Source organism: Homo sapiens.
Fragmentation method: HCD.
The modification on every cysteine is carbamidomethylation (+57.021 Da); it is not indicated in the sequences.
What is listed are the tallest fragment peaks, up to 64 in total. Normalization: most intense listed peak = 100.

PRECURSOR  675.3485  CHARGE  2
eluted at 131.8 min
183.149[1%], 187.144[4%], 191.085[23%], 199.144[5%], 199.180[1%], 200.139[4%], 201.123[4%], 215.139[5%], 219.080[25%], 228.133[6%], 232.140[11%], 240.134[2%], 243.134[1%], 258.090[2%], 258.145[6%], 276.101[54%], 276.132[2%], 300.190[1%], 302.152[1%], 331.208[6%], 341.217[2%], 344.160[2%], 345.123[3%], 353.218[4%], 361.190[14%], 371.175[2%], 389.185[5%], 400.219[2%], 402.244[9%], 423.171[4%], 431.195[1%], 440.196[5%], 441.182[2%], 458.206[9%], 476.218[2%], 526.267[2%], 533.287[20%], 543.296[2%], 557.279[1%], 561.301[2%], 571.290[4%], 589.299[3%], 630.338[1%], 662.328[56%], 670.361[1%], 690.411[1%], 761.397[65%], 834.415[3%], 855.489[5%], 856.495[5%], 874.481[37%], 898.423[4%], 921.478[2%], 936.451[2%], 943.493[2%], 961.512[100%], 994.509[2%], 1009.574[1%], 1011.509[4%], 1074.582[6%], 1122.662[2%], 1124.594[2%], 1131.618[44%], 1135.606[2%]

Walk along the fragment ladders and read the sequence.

The precursor has m/z 675.3485 and charge 2+, which gives a neutral mass of 1348.682 Da.

We read the y series from the C-terminus, starting from water plus a proton (19.018):
y2 232.140: +213.122 = perhaps G + R, or N + V (order unknown)
y3 331.208: +99.068 = V
y4 402.244: +71.036 = A
y5 533.287: +131.043 = M
y6 662.328: +129.041 = E
y7 761.397: +99.069 = V
y8 874.481: +113.084 = L/I
y9 961.512: +87.031 = S
y11 1131.618: +170.106 = perhaps A + V, or G + L/I (order unknown)
Subtracting the last y ion from MH+: 218.07 = perhaps A + M(+15.99), or M + S (order unknown)

Take a proton (1.007) as the start and read the b series from the N-terminus:
b2 219.080: +218.073 = perhaps A + M(+15.99), or M + S (order unknown)
b3 276.101: +57.021 = G
b4 389.185: +113.084 = L/I
b5 476.218: +87.033 = S
b6 589.299: +113.081 = L/I

Partial sequence: <gap 218.073>GLSLVEMAV<gap 213.122>. I and L are not distinguished.

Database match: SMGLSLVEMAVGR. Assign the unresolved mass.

- SM: calculated 218.073, observed 218.073
- GR: calculated 213.123, observed 213.122
Peptide mass: 1348.684 Da (calculated).

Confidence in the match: very high
Marked peaks:
- a2+, 191.085
- LS internal, 201.123
- b2+, 219.080
- AVG internal, 228.133
- y2+, 232.140
- GLS-H2O internal, 240.134
- b3-H2O+, 258.090
- GLS internal, 258.145
- b3+, 276.101
- SLV internal, 300.190
- MGL internal, 302.152
- y3+, 331.208
- a4+, 361.190
- b4-H2O+, 371.175
- b4+, 389.185
- y4+, 402.244
- VEMA internal, 431.195
- b5-H2O+, 458.206
- b5+, 476.218
- y5+, 533.287
- b6-H2O+, 571.290
- b6+, 589.299
- y6+, 662.328
- b7-H2O+, 670.361
- y7+, 761.397
- y8+, 874.481
- y9-H2O+, 943.493
- y9+, 961.512
- y11+, 1131.618